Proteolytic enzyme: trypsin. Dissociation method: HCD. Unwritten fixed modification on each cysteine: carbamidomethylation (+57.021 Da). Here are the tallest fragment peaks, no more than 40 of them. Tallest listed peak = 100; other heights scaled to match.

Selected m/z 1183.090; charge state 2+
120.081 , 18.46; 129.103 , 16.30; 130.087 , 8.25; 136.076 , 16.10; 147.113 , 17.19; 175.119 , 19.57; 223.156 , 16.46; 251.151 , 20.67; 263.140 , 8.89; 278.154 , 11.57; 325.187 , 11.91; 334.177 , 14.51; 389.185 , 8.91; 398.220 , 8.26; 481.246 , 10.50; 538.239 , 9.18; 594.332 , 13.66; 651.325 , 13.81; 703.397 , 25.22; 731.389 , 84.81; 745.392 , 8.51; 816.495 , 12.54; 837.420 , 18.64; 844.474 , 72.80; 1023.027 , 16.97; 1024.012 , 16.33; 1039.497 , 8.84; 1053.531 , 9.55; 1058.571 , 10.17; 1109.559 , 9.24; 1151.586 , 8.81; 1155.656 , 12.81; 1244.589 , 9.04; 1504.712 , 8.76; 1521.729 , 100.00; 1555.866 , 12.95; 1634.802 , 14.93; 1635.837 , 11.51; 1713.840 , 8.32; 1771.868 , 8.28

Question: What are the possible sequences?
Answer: VYAFLHIPVQSASDSVLMEMK (90%)

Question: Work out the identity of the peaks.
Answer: y14 at 1521.73, b6 at 731.39, b7 at 844.47, a6 at 703.40, int LH at 251.15, y7 at 837.42, immonium F at 120.08, y1 at 147.11, int LH-CO at 223.16, y1-H2O at 129.10, immonium Y at 136.08, y15 at 1634.80, b3 at 334.18, y5 at 651.33, b5 at 594.33, int PVQ at 325.19, y2 at 278.15, b4 at 481.25, y4 at 538.24, y3-H2O at 389.19, b2 at 263.14, y9 at 1039.50, y14-NH3 at 1504.71, y16 at 1771.87, int FLH at 398.22, y1-NH3 at 130.09

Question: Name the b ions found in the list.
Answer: b2, b3, b4, b5, b6 and b7.

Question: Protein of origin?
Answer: Threonylcarbamoyladenosine tRNA methylthiotransferase (CDKAL1, Q5VV42), residues 314 to 334.

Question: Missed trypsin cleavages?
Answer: Missed sites: 0.

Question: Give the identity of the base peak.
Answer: For m/z 1521.729, the assignment is y14: the last 14 residues (PVQSASDSVLMEMK), charge 1+.